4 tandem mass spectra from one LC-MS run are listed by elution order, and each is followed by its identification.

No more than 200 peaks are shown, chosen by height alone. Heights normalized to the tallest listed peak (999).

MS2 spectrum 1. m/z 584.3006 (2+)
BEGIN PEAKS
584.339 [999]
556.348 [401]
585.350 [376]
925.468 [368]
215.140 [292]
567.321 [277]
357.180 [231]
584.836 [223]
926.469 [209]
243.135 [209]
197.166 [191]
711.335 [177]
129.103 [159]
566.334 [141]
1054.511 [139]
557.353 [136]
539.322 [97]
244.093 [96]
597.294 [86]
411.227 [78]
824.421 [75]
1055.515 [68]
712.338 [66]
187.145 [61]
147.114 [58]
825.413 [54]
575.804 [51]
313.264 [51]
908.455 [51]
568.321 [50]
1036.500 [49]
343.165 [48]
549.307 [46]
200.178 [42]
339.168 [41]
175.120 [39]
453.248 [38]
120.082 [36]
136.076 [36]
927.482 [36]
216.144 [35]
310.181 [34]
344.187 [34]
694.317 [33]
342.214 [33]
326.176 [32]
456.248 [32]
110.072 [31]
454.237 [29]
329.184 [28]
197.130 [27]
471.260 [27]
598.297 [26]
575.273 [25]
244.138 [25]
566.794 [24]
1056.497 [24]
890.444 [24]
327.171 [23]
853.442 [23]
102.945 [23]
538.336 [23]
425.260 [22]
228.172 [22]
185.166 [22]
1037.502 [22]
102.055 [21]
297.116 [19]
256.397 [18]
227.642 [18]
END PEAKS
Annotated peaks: [(147.114, "y1"), (310.181, "y2"), (411.227, "y3"), (597.294, "y5"), (711.335, "y6"), (824.421, "y7"), (925.468, "y8"), (1054.511, "y9"), (243.135, "b2"), (344.187, "b3"), (129.103, "y1-18"), (454.237, "y8-18^2+"), (1036.500, "y9-18"), (326.176, "b3-18"), (215.140, "a2"), (329.184, "int. TLN"), (102.055, "imm. E"), (136.076, "imm. Y"), (216.144, "a2 M+1"), (244.138, "b2 M+1"), (598.297, "y5 M+1"), (712.338, "y6 M+1"), (926.469, "y8 M+1"), (1037.502, "y9-18 M+1"), (1055.515, "y9 M+1")]
Interpretation: IETLNGETYK
Est. probability: 99%
Lower-ranked matches: none

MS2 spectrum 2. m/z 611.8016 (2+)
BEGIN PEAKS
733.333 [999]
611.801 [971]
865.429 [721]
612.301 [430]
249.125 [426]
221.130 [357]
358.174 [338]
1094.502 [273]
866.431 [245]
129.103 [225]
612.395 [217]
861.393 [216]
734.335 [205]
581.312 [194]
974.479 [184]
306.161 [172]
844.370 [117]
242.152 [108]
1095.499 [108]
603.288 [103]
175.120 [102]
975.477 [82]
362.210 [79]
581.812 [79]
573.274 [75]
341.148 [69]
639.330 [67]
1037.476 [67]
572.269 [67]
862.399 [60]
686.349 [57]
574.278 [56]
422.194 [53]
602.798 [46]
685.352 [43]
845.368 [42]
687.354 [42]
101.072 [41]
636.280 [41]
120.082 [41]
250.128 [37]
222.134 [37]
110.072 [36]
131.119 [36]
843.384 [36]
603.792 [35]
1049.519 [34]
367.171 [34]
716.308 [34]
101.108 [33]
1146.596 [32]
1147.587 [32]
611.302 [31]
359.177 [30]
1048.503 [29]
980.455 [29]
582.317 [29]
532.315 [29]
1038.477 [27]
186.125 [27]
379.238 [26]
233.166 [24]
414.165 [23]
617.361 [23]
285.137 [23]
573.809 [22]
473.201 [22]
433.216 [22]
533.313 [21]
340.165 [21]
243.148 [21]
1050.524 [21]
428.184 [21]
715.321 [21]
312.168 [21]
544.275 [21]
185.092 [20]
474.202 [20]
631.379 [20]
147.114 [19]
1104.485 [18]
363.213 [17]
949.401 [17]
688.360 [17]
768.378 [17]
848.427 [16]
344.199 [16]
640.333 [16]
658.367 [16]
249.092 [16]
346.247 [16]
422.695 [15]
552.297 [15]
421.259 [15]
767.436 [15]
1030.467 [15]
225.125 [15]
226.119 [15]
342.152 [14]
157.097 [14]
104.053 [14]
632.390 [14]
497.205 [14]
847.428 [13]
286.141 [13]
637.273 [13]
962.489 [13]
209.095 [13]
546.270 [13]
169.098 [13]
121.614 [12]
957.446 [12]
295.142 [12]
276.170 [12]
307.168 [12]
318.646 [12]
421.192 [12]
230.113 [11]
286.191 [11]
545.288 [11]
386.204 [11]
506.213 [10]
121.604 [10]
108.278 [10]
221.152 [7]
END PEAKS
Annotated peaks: [(175.120, "y1"), (421.259, "y3"), (552.297, "y4"), (639.330, "y5"), (768.378, "y6"), (865.429, "y7"), (433.216, "y7^2+"), (980.455, "y8"), (1037.476, "y9"), (1094.502, "y10"), (186.125, "b2"), (243.148, "b3"), (358.174, "b4"), (949.401, "b9"), (847.428, "y7-18"), (169.098, "b2-17"), (226.119, "b3-17"), (340.165, "b4-18"), (341.148, "b4-17"), (1030.467, "b10-18"), (101.108, "a1"), (602.798, "parent-18^2+"), (603.288, "parent-17^2+"), (611.801, "parent^2+"), (104.053, "imm. M"), (120.082, "imm. F"), (342.152, "b4-17 M+1"), (359.177, "b4 M+1"), (603.792, "parent-17^2+ M+1"), (612.301, "parent^2+ M+1"), (640.333, "y5 M+1"), (866.431, "y7 M+1"), (1038.477, "y9 M+1"), (1095.499, "y10 M+1")]
Interpretation: KGGDPESMFVR
Est. probability: 99%
Lower-ranked matches: none
Probable co-eluting peptide: TFIQPSQDMR [z=2] - b2 249.125, y2 306.161, b3 362.210, y3 421.192, y5 636.280, y6 733.333, y7 861.393, y8 974.479

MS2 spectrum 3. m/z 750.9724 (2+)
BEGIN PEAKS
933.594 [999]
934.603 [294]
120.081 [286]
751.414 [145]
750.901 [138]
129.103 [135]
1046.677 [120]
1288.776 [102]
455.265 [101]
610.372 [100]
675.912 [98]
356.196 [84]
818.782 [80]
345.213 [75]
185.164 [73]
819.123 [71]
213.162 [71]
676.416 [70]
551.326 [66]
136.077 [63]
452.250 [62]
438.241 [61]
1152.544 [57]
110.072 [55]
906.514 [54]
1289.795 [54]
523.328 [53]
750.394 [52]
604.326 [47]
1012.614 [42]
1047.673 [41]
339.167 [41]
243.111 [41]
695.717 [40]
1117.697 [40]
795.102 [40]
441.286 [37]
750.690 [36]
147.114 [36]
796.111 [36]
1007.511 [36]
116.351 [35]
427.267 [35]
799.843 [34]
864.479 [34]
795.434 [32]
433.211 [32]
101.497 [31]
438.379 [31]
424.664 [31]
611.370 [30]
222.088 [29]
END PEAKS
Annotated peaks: [(610.372, "y6"), (933.594, "y9"), (1046.677, "y10"), (1288.776, "y13"), (213.162, "b2"), (455.265, "b5"), (438.241, "b5-17"), (551.326, "b6-17"), (185.164, "a2"), (427.267, "a5"), (243.111, "int. GNA"), (356.196, "int. LGNA"), (934.603, "y9 M+1"), (1047.673, "y10 M+1")]
Interpretation: VLGNALPLLPRPAAV
Est. probability: 90%
Lower-ranked matches: none

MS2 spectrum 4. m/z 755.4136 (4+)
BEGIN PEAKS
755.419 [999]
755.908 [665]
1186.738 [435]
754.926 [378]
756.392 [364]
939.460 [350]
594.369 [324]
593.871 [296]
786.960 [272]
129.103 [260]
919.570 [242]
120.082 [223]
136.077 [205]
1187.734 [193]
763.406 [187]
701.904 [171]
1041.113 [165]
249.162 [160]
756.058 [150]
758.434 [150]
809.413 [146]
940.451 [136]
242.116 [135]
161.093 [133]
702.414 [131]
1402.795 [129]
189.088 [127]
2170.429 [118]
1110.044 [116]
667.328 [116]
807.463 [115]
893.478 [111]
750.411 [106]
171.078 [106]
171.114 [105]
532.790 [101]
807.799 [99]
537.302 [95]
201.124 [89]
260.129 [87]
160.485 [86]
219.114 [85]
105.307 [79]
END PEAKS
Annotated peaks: [(919.570, "y8"), (1186.738, "y11"), (593.871, "y11^2+"), (1402.795, "y13"), (701.904, "y13^2+"), (758.434, "y14^2+"), (786.960, "y15^2+"), (189.088, "b2"), (260.129, "b3"), (939.460, "b9"), (667.328, "b13^2+"), (129.103, "y1-18"), (171.078, "b2-18"), (242.116, "b3-18"), (161.093, "a2"), (171.114, "int. LG"), (201.124, "int. LS"), (219.114, "int. AF"), (120.082, "imm. F"), (594.369, "y11^2+ M+1"), (1187.734, "y11 M+1")]
Interpretation: TSAFFAKDAPPAELGLSEPAVEAIFALKK
Est. probability: 90%
Lower-ranked matches: none

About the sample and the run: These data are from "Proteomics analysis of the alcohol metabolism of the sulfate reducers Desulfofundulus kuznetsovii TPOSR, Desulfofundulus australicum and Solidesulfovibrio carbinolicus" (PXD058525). Mid-exponential cells pelleted, sonicated, reduced (DTT), urea-denatured, acrylamide-alkylated, protein aggregation capture on magnetic beads, on-bead trypsin digestion, C8 cleanup; label-free nLC-MS/MS on Orbitrap Exploris 480. The sample: material: cells; genotype: wild type; treatment: electron donor: ethanol; dose: 20 mM; medium: sulfate basal medium with cobalt and vitamin B12; time: mid-exponential phase. The digest was prepared with trypsin. Acquisition: HCD on Orbitrap Exploris 480.